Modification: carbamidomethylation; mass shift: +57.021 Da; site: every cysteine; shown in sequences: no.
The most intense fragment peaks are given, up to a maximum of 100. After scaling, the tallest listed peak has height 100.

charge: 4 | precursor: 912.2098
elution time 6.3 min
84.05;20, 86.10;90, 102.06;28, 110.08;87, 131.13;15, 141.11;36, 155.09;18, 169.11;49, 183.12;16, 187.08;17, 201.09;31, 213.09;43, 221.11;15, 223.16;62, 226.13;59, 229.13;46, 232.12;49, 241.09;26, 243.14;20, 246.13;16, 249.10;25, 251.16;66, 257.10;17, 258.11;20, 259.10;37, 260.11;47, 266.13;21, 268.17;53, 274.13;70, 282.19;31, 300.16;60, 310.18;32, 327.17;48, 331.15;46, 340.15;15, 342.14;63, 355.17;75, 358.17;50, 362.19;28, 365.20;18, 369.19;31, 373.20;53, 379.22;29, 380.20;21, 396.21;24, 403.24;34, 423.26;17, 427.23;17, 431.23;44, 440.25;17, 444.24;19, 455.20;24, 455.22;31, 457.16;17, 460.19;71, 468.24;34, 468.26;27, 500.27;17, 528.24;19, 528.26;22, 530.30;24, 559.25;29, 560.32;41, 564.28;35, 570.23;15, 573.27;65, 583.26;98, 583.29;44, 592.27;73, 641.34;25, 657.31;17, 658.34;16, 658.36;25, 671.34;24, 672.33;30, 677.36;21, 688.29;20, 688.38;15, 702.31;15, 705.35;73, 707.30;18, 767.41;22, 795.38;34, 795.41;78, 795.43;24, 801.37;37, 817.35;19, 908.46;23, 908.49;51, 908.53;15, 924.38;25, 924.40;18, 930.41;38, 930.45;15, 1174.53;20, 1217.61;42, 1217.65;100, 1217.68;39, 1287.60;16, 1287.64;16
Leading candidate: ICVAEVEEIVPAGELDPDEIHLPGIYVQHIYK
Est. probability: 0.90
Modifications: only the fixed ones | Molecular formula: C166H257N39O51S | Precursor error: -9.2 ppm | Intensity explained: 17% | Bond coverage: 13 of 31 | Source protein: Succinyl-CoA:3-ketoacid coenzyme A transferase subunit A (scoA, P56006) | Organism: Helicobacter pylori | Precursor neutral mass: 3644.810 Da
Peak identities:
y2	310.18
y3	423.26
y4	560.32
y5	688.38
y10	1217.68
y16 3+	641.34
b2	274.13
b3	373.20
b4	444.24
b5	573.27
b6	672.33
b7	801.37
b8	930.41
y5-NH3	671.34
b3-H2O	355.17
a2	246.13

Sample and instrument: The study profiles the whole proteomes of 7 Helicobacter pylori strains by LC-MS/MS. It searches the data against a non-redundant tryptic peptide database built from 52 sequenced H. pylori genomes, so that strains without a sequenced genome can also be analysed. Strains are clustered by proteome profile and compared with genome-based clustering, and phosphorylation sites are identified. Conditions of this sample: organism: Helicobacter pylori. The proteins underwent trypsin digestion.